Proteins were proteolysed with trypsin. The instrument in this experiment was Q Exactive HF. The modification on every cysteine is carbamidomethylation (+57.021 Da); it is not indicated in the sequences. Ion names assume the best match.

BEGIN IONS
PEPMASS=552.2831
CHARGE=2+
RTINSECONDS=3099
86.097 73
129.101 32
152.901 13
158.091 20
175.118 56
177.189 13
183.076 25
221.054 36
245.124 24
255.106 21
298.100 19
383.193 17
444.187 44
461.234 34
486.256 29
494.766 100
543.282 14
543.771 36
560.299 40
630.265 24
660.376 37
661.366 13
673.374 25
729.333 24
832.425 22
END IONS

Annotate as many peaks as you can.
mz,ion
175.118,y1
660.376,y5
832.425,y7
494.766,y8²⁺
444.187,b4
630.265,b5
729.333,b6
158.091,y1-NH3
245.124,y2-NH3
486.256,y8-NH3²⁺
255.106,b2-NH3
543.282,precursor-H2O²⁺
543.771,precursor-NH3²⁺
86.097,immonium L/I

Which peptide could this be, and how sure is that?
DRGDWVISR 0.99